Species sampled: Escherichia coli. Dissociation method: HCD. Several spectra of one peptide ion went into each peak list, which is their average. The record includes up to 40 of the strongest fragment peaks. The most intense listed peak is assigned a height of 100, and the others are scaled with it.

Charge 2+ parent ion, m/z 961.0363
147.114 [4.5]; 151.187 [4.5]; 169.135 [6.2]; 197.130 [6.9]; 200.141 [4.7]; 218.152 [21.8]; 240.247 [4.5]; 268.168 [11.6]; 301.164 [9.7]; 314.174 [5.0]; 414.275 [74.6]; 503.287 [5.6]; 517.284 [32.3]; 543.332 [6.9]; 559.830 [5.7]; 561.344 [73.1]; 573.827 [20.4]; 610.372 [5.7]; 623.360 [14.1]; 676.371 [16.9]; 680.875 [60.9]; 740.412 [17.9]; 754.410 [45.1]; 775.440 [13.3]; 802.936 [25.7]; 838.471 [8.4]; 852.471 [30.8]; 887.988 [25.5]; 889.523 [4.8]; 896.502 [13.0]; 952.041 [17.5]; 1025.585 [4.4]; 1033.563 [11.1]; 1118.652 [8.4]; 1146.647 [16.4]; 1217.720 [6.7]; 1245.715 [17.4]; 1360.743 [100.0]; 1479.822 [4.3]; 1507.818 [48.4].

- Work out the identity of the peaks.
  y1 = 147.114, y2 = 218.152, y4 = 414.275, y5 = 561.344, y6 = 676.371, y7 = 775.440, y9 = 1025.585, b3 = 301.164, b6 = 610.372, b10 = 896.502, b11 = 1033.563, b11++ = 517.284, b12 = 1146.647, b12++ = 573.827, b13 = 1245.715, b13++ = 623.360, b14 = 1360.743, b14++ = 680.875, b15 = 1507.818, b15++ = 754.410, b16++ = 802.936, b17++ = 852.471, b18++ = 887.988, y2-H2O = 200.141, a12 = 1118.652, a13 = 1217.720, a15 = 1479.822, parent-H2O++ = 952.041, internal-PV-CO = 169.135, internal-PV = 197.130, internal-PVA = 268.168

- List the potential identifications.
  SGRLPVASGAHIVDFPVAK
Confidence: 98%